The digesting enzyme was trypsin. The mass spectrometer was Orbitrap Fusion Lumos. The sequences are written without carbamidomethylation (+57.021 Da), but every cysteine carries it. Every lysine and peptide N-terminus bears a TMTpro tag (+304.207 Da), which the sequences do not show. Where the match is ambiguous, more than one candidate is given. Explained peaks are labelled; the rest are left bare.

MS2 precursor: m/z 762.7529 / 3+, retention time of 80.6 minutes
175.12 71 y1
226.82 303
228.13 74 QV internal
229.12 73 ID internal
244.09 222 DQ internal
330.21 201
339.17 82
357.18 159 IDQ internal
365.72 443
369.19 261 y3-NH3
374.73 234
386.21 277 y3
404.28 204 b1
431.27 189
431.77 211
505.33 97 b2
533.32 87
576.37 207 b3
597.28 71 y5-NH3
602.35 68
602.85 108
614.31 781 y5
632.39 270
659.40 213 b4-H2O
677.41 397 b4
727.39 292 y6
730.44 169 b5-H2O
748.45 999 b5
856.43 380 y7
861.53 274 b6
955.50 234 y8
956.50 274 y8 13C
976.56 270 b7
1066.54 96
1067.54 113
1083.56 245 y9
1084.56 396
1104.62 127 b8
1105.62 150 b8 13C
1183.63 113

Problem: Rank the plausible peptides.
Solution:
* VTATAIDQVQVELPMPNR 99%

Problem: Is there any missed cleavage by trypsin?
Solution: None.